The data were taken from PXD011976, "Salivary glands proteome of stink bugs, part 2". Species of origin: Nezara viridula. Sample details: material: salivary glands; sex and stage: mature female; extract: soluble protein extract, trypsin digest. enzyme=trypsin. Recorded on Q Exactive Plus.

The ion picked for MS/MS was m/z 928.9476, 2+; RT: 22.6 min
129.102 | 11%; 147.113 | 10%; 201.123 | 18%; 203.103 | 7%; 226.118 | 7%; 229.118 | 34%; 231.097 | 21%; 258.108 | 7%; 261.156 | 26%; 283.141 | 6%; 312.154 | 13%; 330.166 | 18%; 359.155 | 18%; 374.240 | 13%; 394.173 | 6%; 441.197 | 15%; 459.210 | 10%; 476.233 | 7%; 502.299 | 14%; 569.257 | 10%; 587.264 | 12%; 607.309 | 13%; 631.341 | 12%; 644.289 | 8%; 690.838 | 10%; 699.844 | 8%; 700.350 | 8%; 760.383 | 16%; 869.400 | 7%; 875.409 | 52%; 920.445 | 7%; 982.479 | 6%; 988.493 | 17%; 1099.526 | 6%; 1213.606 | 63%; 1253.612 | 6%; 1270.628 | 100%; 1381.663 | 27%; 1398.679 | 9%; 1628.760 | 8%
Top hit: VETEQGPQIDEEQLNK
Match probability: 99%
Alternative assignments: n/a
Modified residues: none
Formula: C77H125N21O32
Intensity explained: 96%
Cleavages seen: 13 of 15
Precursor neutral mass: 1855.881 Da
Order not shown by the fragments: V1-E2, P7-Q8
Peak labels: 1270.63 y11; 1213.61 y10; 875.41 y7; 229.12 b2; 1381.66 y12-NH3; 261.16 y2; 231.10 int. ET; 330.17 b3; 359.16 int. TEQ; 201.12 a2; 988.49 y8; 760.38 y6; 441.20 b4-H2O; 502.30 y4; 607.31 y10 2+; 374.24 y3; 312.15 b3-H2O; 631.34 y5; 587.26 b5; 129.10 y1-H2O; 690.84 y12-H2O 2+; 459.21 b4; 147.11 y1; 569.26 b5-H2O; 1398.68 y12; 700.35 y12 2+ isotope; 644.29 b6; 699.84 y12 2+; 226.12 int. PQ; 258.11 int. EQ; 203.10 int. ET-CO; 869.40 b8; 1099.53 y9-NH3; 1253.61 y11-NH3; 283.14 int. QGP; 982.48 b9